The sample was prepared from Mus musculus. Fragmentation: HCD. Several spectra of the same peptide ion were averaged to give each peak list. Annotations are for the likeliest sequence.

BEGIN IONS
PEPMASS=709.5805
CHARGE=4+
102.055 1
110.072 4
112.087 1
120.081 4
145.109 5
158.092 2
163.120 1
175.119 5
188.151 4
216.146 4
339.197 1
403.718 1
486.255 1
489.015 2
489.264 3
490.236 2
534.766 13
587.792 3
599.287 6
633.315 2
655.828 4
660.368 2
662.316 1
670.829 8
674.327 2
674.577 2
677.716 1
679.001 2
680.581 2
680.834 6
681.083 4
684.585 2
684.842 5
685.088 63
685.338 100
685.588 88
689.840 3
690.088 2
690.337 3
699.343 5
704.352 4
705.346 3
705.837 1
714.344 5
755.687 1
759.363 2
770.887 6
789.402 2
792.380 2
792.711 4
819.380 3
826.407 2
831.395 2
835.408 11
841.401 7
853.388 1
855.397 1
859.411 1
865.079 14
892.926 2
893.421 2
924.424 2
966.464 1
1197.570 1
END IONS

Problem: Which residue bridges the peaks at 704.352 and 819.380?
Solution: The separation is 115.028, consistent with aspartate (D) at residue mass 115.027.

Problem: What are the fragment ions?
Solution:
175.119  y1 +R
633.315  y5
704.352  y6 +A
819.380  y7 +D
587.792  y10++ +AQR
216.146  b1 +[iTRAQ4plex]-A
339.197  b5++
403.718  b6++ +E
534.766  b8++ +FD
1197.570  b9 +E
599.287  b9++
655.828  b10++ +L
699.343  b11++ +S
158.092  y1-NH3
670.829  y12-H3PO4++
714.344  y13-H3PO4++
770.887  y14-H3PO4++
835.408  y15-H3PO4++
892.926  y16-H3PO4++
966.464  y17-H3PO4++
789.402  b6-NH3
690.337  b11-H2O++
188.151  a1
685.088  parent-H3PO4++++
490.236  GREF internal
102.055  imm(E)
112.087  imm(R-NH3)
120.081  imm(F)
145.109  intact tag
685.338  parent-H3PO4++++ iso1
685.588  parent-H3PO4++++ iso2
705.346  y6 iso1
893.421  y16-H3PO4++ iso1

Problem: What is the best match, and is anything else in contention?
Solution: [iTRAQ4plex]-AFTGREFDELSPS[Phospho]AQRDAC[Carbamidomethyl]LNAR
Est. probability: 85%
Could also be: [iTRAQ4plex]-AFTGREFDELS[Phospho]PSAQRDAC[Carbamidomethyl]LNAR (15%)
Too few site-determining ions to place the modification firmly.

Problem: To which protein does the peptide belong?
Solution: Sarcoplasmic/endoplasmic reticulum calcium ATPase 2 (Atp2a2, O55143), residues 651 to 673.